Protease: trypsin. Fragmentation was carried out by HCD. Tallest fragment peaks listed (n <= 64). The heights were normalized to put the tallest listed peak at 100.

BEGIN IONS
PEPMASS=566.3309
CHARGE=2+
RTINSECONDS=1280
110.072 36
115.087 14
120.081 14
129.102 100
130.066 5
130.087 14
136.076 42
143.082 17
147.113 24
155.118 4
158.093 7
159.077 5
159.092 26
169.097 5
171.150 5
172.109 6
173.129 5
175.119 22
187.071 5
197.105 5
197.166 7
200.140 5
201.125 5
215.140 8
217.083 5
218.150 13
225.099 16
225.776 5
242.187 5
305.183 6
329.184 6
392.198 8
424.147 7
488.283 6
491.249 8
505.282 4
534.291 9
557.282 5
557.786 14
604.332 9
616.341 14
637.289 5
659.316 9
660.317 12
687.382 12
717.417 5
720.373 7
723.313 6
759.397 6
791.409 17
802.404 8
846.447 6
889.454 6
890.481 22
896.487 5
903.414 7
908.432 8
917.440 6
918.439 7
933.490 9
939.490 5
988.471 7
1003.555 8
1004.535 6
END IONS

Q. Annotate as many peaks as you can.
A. 129.102 is y1-H2O; 130.087 is y1-NH3; 147.113 is y1; 242.187 is b2; 392.198 is y4; 505.282 is y5; 720.373 is y8; 791.409 is y9; 890.481 is y10; 1003.555 is y11

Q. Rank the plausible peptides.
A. {"KLVAGSAIGGMK": "99%"}